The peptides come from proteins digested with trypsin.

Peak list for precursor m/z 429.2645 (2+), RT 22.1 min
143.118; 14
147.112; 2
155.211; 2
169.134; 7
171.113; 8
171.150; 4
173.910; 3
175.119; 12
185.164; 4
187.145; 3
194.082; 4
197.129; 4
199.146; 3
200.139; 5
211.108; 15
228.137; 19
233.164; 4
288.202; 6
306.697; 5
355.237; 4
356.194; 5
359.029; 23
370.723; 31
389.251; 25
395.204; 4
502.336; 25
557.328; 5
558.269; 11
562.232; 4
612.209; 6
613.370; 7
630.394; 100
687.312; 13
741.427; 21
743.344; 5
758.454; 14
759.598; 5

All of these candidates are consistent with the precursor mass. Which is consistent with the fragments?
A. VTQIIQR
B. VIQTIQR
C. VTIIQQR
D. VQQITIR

The answer is D.

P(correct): 0.99
Assignments: 175.119 y1, 200.139 a2, 211.108 b2-NH3, 228.137 b2, 288.202 y2, 306.697 y5-H2O²⁺, 356.194 b3, 370.723 y6-H2O²⁺, 389.251 y3, 502.336 y4, 613.370 y5-NH3, 630.394 y5, 741.427 y6-NH3, 758.454 y6